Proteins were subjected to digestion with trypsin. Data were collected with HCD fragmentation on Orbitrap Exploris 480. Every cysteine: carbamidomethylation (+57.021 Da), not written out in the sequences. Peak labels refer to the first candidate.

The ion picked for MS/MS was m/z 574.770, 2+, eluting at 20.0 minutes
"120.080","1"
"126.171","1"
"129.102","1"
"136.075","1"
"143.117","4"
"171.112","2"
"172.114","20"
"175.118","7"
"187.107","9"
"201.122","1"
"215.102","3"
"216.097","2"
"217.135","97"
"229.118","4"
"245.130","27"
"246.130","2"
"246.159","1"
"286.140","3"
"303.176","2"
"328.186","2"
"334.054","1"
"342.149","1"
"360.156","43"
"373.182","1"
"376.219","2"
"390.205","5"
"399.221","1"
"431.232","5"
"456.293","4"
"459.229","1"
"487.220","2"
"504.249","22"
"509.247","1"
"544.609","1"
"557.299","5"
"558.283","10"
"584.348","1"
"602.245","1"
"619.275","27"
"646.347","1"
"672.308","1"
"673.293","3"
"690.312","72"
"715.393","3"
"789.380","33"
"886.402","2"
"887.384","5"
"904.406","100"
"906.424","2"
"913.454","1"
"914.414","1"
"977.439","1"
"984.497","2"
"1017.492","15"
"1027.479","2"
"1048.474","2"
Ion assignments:
y1	175.118
y3	303.176
y4	390.205
y5	504.249
y6	619.275
y7	690.312
y8	789.380
y9	904.406
y10	1017.492
y10++	509.247
b2	245.130
b3	360.156
b4	459.229
y4-NH3	373.182
y5-NH3	487.220
y6-NH3	602.245
y7-H2O	672.308
y9-H2O	886.402
y9-NH3	887.384
b3-H2O	342.149
a2	217.135
a4	431.232
int VA-CO	143.117
int VA	171.112
int DV-CO	187.107
int LD-CO	201.122
int DV	215.102
int SGA	216.097
int LD	229.118
int DVA	286.140
int LDV	328.186
int LDVA	399.221
Match: MLDVADNSGAR (prob. 0.99)
Modified residues: none
Chemical formula: C45H77N15O18S
Explained intensity: 88%
Bond coverage: 9 of 10
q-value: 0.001
Precursor neutral mass: 1147.525 Da
Termini: one end was not made by the enzyme